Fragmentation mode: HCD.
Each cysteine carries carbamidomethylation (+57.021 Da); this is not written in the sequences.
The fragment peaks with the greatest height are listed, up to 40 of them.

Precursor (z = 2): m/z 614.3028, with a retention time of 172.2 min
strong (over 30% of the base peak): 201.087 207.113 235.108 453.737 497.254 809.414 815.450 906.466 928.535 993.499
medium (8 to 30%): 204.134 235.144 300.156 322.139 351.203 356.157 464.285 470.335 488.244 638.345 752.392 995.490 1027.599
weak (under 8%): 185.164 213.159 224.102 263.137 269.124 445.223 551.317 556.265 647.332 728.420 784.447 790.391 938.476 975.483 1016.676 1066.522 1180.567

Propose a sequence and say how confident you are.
{"SFSPGNSSLFGK": "high, 99%"}

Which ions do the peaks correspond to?
y2 204.134
a2 207.113
b2 235.108
internal PGN 269.124
b3 322.139
y3 351.203
internal SPGN 356.157
y9-NH3 2+ 445.223
y9 2+ 453.737
y4 464.285
y10-H2O 2+ 488.244
y10 2+ 497.254
y5 551.317
y6 638.345
y7 752.392
y8 809.414
y9 906.466
y10-H2O 975.483
y10 993.499